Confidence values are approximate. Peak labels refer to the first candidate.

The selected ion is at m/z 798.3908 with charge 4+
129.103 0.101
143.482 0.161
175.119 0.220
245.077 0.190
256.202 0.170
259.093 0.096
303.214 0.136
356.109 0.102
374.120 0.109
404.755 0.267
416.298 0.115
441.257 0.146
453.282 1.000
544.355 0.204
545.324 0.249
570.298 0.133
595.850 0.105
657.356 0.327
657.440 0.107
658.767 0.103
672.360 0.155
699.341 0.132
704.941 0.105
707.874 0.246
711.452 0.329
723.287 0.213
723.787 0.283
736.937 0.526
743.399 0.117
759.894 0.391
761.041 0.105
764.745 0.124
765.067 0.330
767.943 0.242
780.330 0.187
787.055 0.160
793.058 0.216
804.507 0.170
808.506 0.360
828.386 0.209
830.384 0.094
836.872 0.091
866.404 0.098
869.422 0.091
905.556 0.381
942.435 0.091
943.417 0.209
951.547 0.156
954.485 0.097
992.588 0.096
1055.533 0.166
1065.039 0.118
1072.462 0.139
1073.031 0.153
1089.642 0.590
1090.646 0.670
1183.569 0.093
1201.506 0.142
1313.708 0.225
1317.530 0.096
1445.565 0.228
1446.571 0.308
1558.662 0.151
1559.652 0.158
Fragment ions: 453.282 (y8^2+) | 1090.646 (y10 isotope) | 1089.642 (y10) | 905.556 (y8) | 808.506 (y7) | 711.452 (y6) | 1446.571 (b11 isotope) | 723.787 (b11^2+ isotope) | 404.755 (y7^2+) | 545.324 (y10^2+) | 1445.565 (b11) | 175.119 (y1) | 723.287 (b11^2+) | 943.417 (b7) | 828.386 (b6) | 245.077 (internal-ED) | 1559.652 (b12 isotope) | 1558.662 (b12) | 441.257 (b3) | 1201.506 (b9) | 1072.462 (b8) | 570.298 (b4) | 699.341 (b5) | 374.120 (internal-EED) | 595.850 (y11^2+) | 658.767 (b10^2+) | 356.109 (internal-EED-H2O) | 259.093 (internal-EE) | 992.588 (y9)
Ranking: {"(+57.02)-RQVEEEDEEDELIEEATPSPPPIVVQR": "uncertain, 55%"}
Precursor neutral mass: 3189.534 Da

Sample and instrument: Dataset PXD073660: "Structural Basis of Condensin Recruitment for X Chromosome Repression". The sample material stems from Caenorhabditis elegans. Sample conditions: treatment: BS3 cross-linking; dose: 0.5 mM BS3; extract: in-gel trypsin digest of cross-linked bands. Digestion enzyme: trypsin. Data were collected on Orbitrap Ascend.